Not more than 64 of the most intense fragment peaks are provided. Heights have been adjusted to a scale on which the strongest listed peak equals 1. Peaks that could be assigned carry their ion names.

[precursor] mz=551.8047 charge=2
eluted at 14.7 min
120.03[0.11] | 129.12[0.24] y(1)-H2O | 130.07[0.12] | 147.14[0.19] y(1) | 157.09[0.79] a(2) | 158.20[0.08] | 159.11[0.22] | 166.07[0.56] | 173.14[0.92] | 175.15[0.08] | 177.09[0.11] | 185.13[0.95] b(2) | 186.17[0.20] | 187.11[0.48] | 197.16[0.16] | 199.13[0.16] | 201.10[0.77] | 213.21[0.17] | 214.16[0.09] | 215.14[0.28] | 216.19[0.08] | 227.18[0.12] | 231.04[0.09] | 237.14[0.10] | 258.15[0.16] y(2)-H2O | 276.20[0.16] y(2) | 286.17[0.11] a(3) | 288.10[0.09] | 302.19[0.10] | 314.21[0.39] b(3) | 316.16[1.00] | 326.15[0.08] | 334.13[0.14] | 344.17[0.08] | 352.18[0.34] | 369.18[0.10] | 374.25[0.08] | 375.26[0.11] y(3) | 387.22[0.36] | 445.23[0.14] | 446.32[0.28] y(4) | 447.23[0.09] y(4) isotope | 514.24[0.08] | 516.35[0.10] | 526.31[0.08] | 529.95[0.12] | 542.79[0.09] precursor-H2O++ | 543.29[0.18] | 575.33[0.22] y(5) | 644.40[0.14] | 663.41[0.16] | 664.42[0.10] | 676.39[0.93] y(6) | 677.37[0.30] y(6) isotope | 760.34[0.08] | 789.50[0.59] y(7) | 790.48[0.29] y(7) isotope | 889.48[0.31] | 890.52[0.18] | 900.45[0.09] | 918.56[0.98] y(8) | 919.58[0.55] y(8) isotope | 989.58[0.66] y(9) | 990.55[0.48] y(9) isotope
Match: IAEITEAVEK
Reliability: very strong, 99%
Other candidates: none close
PTMs: none
Formula: C48H83N11O18
Mass error: +2.8 ppm
Intensity explained: 49%
Bond coverage: 9 of 9
Protein match: Leucine--tRNA ligase (leuS, A9A564)
Protein positions: 705-714
Taxon: Nitrosopumilus maritimus
Measured neutral mass: 1101.595 Da

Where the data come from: In terms of species, the sample is from Nitrosopumilus maritimus SCM1. Protease for the digest: trypsin. The data come from Orbitrap Fusion. Fragment masses are of low resolution, good to about 0.5 m/z.